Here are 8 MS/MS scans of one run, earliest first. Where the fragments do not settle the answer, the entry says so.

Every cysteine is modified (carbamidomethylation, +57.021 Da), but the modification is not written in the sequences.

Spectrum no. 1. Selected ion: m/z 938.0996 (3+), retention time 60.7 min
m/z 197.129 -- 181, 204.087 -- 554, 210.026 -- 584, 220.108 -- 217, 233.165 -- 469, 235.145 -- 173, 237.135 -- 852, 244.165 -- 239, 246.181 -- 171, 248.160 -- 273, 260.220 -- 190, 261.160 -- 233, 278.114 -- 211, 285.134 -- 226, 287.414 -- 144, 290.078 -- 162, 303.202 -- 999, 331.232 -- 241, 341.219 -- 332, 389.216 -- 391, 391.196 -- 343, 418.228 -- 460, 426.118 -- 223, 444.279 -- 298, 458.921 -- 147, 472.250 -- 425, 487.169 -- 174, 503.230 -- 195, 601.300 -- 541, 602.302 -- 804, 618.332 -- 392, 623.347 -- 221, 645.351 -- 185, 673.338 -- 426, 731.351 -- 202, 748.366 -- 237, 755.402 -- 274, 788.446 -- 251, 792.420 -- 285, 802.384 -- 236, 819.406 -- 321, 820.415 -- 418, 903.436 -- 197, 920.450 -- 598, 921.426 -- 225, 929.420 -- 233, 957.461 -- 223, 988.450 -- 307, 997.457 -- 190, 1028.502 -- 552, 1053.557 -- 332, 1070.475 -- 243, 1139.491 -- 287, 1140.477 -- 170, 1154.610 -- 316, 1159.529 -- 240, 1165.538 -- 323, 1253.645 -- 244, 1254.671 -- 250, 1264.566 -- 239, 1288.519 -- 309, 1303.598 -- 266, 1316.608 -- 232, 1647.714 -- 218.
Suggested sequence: LFQFHFHW(+15.99)GSTNEHGSEHTVDGVK (70%); other (30%)
Assignments:
233.17  a2
246.18  y2
261.16  b2
303.20  y3
389.22  b3
418.23  y4
645.35  a5
673.34  b5
755.40  y7
792.42  a6
820.42  b6
921.43  b15 2+
957.46  b7
1028.50  y10
1070.48  y19 2+
1139.49  b19-H2O 2+
1159.53  b8
1165.54  y11
1303.60  b10
1647.71  b13

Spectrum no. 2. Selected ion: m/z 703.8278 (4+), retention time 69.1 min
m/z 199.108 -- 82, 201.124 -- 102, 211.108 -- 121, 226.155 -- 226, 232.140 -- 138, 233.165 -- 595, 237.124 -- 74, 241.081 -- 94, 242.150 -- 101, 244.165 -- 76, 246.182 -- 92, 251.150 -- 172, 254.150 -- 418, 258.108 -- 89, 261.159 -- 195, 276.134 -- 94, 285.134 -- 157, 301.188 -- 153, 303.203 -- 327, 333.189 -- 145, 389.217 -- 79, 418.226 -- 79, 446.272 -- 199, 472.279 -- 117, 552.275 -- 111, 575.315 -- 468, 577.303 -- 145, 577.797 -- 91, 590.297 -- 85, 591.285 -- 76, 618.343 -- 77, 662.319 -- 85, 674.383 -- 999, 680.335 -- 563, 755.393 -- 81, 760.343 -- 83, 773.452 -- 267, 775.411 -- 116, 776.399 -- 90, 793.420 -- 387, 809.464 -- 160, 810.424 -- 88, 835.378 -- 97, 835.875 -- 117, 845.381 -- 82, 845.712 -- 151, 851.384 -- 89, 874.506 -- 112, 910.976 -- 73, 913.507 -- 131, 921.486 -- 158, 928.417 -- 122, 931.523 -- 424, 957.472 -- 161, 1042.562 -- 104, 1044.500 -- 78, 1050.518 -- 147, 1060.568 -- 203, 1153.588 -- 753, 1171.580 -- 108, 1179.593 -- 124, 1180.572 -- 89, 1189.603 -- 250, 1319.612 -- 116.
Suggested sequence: LFQFHFHWGSTNEHGSEH(+15.99)TVDGVK (25%); LFQFHFHWGSTNEH(+15.99)GSEHTVDGVK (10%); other (65%)
Too few site-determining ions to place the modification firmly.
Assignments under the best match:
233.17  a2
246.18  y2
261.16  b2
303.20  y3
389.22  b3
418.23  y4
591.29  y11 2+
618.34  y6
835.38  y16 2+
835.88  y16 2+ isotope
851.38  y22 3+
928.42  y17 2+
957.47  b7
1044.50  y10

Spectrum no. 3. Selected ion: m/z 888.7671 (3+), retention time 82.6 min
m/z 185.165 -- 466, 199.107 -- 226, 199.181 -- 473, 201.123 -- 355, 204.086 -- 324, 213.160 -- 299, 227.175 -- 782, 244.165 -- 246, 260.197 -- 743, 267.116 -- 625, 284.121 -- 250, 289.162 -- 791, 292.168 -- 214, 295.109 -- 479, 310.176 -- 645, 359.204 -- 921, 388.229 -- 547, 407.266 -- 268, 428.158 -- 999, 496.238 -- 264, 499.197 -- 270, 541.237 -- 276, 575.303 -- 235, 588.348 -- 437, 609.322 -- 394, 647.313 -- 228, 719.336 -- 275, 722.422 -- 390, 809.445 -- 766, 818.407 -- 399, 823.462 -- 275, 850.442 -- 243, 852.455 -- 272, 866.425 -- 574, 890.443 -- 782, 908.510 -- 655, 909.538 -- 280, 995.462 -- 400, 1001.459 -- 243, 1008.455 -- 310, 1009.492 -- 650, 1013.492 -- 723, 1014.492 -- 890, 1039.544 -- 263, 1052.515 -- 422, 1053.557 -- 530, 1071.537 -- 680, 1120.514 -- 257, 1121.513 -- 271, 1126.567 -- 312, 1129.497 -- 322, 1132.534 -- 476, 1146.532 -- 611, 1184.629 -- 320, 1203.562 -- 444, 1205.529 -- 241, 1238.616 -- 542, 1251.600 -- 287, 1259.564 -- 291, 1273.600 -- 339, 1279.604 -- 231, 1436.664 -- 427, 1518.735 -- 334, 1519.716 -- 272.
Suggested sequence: no peptide assigned

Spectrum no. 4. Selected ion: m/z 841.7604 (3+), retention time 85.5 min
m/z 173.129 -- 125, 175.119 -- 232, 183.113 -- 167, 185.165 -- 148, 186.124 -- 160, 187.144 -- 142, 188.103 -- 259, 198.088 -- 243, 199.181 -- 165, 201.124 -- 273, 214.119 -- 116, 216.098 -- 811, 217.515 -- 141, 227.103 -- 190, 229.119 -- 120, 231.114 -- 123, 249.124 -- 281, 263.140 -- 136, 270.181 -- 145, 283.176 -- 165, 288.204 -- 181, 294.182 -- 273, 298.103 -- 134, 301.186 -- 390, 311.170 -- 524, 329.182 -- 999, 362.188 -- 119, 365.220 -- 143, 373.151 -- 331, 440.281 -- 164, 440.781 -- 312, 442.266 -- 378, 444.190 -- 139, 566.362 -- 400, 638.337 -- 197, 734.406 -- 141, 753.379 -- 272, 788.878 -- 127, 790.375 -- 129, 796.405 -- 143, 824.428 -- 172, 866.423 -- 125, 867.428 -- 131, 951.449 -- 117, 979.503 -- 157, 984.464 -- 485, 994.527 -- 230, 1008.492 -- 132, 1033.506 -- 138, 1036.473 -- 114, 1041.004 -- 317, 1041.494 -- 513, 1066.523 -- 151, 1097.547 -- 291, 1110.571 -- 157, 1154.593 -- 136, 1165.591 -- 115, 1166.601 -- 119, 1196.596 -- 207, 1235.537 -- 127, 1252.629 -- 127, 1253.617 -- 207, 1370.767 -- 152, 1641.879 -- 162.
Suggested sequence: NTLIIYLDK(+42.05)VSHSEDDCLAFK (30%); other (70%)
Assignments:
183.11  y3 2+
188.10  a2
198.09  b2-H2O
216.10  b2
294.18  y2
301.19  a3
311.17  b3-H2O
329.18  b3
365.22  y3
442.27  b4
638.34  y5
1154.59  y19 2+
1196.60  y20-NH3 2+

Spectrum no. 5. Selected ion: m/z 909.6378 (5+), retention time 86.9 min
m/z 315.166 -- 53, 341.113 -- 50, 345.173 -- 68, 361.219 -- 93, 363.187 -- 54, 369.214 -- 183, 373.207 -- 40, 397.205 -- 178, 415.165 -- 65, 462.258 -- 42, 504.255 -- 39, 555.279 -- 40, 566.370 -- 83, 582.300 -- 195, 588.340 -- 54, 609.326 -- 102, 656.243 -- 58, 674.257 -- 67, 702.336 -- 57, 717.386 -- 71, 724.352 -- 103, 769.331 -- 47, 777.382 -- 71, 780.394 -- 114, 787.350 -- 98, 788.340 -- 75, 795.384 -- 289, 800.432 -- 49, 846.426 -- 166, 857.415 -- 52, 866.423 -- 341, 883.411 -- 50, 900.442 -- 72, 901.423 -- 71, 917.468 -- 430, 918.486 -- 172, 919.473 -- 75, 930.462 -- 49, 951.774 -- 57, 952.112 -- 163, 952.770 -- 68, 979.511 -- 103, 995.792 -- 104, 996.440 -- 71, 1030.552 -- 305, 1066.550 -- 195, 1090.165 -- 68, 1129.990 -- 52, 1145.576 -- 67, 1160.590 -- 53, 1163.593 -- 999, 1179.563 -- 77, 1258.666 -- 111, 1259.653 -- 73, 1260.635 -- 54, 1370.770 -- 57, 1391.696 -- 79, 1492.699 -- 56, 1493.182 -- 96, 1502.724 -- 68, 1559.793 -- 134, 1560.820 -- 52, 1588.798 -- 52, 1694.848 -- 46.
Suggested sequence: LKECCEKPLLEK(+42.05)SHCIAEVENDEMPADLPSLAADFVESK (10%); LKECCEK(+42.05)PLLEKSHCIAEVENDEMPADLPSLAADFVESK (10%); LK(+42.05)ECCEKPLLEKSHCIAEVENDEMPADLPSLAADFVESK (10%); other (70%)
Too few site-determining ions to place the modification firmly.
Assignments under the best match:
345.17  y3-H2O
363.19  y3
369.21  int PSLA
397.21  int PADL
415.17  int MPAD
462.26  y4
555.28  int PSLAAD
582.30  y11 2+
609.33  y5
674.26  b5-NH3
724.35  y6
777.38  y7-H2O
780.39  y15 2+
795.38  y7
866.42  y8
901.42  y17-H2O 2+
952.11  b23 3+
979.51  y9
995.79  b24 3+
1066.55  y10
1090.17  b27 3+
1145.58  y11-H2O
1163.59  y11
1258.67  y12-H2O
1259.65  y12-NH3
1391.70  y13
1493.18  b24 2+
1559.79  y15

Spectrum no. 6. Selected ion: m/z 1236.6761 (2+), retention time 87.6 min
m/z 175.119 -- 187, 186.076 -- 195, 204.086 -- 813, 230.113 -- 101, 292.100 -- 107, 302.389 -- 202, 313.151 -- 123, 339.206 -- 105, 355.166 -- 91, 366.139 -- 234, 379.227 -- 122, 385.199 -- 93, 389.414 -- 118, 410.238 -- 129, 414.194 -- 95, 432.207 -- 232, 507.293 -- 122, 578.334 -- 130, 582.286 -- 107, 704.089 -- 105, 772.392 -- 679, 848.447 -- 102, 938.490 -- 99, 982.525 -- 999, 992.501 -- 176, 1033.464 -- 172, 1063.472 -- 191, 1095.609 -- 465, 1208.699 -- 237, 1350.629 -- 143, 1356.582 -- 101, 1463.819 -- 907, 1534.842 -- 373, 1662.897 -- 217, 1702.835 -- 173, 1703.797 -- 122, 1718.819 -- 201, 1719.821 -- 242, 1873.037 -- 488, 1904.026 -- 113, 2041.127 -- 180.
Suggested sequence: TTQTPAPIQAPSAILPLPGQSVER (90%)
Molecular formula: C109H182N30O35; Explained intensity: 60%; Backbone bonds with an ion: 10 of 23; From protein: Inter-alpha-trypsin inhibitor heavy chain H4 (ITIH4, Q14624); Position in protein: 722-745; Taxon: Homo sapiens; Cleavage: one end was not made by the enzyme
Assignments:
175.12  y1
230.11  int TQ
313.15  b3-H2O
410.24  int APIQ
414.19  b4-H2O
432.21  b4
507.29  int PAPIQ
582.29  b6-H2O
772.39  y7
938.49  b9
982.53  y9
992.50  b10-NH3
1095.61  y10
1208.70  y11
1463.82  y14
1534.84  y15
1662.90  y16
1873.04  y18
2041.13  y20

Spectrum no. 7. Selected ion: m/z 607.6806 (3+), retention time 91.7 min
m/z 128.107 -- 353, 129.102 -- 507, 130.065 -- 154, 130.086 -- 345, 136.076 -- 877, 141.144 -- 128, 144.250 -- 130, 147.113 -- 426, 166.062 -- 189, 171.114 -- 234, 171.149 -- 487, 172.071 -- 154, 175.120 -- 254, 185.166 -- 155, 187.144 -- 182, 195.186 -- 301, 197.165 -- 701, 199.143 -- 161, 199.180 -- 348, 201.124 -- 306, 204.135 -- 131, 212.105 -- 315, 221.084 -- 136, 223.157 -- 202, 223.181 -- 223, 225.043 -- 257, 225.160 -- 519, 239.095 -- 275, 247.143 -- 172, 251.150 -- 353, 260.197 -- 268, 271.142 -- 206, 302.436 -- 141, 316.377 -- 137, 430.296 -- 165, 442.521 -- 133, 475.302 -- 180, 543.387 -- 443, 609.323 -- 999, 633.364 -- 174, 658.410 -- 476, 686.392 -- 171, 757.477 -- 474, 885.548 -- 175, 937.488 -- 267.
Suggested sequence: (+26.02)-VVLHPNYSQVDIGLIK (85%); other (15%)
Explained intensity: 50%; Backbone bonds with an ion: 11 of 15; From protein: Haptoglobin (HP, P00738); Position in protein: 236-251; Taxon: Homo sapiens
Assignments:
129.10  y1-H2O
130.09  y1-NH3
136.08  Imm-Y
147.11  y1
171.11  int IG
187.14  y3 2+
197.17  a2
223.16  int LH-CO
225.16  b2
251.15  int LH
260.20  y2
430.30  y4
475.30  b4
543.39  y5
658.41  y6
686.39  b6
757.48  y7
885.55  y8

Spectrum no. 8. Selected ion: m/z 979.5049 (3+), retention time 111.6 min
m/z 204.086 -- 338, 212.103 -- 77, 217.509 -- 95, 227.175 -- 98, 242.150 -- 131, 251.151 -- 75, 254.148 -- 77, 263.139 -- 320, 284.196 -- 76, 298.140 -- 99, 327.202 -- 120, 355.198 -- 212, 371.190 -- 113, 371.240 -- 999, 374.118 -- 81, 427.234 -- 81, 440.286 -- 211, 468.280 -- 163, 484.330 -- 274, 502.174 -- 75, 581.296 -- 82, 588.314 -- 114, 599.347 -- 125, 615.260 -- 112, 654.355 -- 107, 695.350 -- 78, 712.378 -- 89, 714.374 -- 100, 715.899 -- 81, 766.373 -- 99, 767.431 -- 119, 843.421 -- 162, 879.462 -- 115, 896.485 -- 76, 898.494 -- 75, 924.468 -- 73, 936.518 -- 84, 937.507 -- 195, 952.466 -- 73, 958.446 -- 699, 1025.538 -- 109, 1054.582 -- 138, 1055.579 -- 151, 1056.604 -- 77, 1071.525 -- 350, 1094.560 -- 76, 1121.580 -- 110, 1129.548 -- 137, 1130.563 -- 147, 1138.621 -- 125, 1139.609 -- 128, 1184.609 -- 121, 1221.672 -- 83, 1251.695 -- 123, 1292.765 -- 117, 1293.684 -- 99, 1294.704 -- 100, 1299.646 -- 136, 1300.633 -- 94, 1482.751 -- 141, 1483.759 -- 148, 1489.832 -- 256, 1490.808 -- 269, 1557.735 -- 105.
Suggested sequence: GQAGLQR(+0.98)ALEILQEEDLIDEDDIPVR (98%)
Molecular formula: C125H206N34O47; Explained intensity: 51%; Backbone bonds with an ion: 16 of 25
Assignments:
227.18  int IL
242.15  int LQ
371.19  int LQE
371.24  y3
374.12  int EED
427.23  b5
484.33  y4
502.17  int QEED
599.35  y5
695.35  b7-NH3
712.38  b7
714.37  y6
766.37  b8-NH3
843.42  y7
879.46  b9-NH3
896.49  b9
924.47  b17-H2O 2+
958.45  y8
1025.54  b10
1071.53  y9
1121.58  b11-NH3
1138.62  b11
1184.61  y10
1251.70  b12
1299.65  y11
1490.81  b14-H2O
1557.74  y13

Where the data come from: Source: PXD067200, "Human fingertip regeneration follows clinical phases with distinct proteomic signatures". The sample was taken from Homo sapiens. Wound fluid proteins separated by gel; gel regions excised, reduced, alkylated, in-gel trypsin digested; retention time peptide standards spiked; nano-LC with trap column, 90 min gradient; Q Exactive HF data-dependent acquisition, label-free. The sample: material: wound fluid; clinical group: fingertip amputation wound; treatment: silicone finger cap. Protease: trypsin. Instrument: Q Exactive HF.